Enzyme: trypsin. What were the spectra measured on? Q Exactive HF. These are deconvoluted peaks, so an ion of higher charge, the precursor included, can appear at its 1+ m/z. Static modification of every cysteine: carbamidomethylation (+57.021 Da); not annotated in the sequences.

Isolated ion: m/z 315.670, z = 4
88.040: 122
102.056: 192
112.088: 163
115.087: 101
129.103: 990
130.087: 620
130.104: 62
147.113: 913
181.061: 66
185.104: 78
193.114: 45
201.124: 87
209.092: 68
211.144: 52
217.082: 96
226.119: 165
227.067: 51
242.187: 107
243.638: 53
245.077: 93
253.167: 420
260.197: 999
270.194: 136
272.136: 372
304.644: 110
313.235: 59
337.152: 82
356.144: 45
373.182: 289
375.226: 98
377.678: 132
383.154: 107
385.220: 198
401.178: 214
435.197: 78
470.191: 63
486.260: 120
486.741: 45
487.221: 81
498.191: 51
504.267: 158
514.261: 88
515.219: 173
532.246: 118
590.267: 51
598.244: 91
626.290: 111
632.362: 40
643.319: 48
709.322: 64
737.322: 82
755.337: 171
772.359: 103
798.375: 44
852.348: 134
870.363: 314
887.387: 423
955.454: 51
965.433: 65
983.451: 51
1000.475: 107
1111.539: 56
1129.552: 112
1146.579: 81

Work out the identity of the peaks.
y1 (147.113), y2 (260.197), y3 (375.226), y4 (504.267), y5 (632.362), y9 (1146.579), b2 (270.194), b3 (385.220), b3^2 (193.114), b4 (514.261), b8 (1000.475), y1-H2O (129.103), y1-NH3 (130.087), y2-H2O (242.187), y4-H2O (486.260), y8-H2O^2 (486.741), y9-NH3 (1129.552), b2-NH3 (253.167), b8-NH3 (983.451), int DE-CO (217.082), int DE-H2O (227.067), int DE (245.077), int RD (272.136), int RDE (401.178), int RDEN (515.219), Imm-D (88.040), Imm-E (102.056), Imm-R-NH3 (112.088)

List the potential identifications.
LRDENKEDIK (99%)

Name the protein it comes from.
Biotin carboxylase (SMACR_09567, A0A8S8ZG96), residues 948 to 957.

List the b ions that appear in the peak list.
b2, b3, b4 and b8.

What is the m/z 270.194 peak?
m/z 270.194 is b2: the first 2 residues (LR), charge 1+.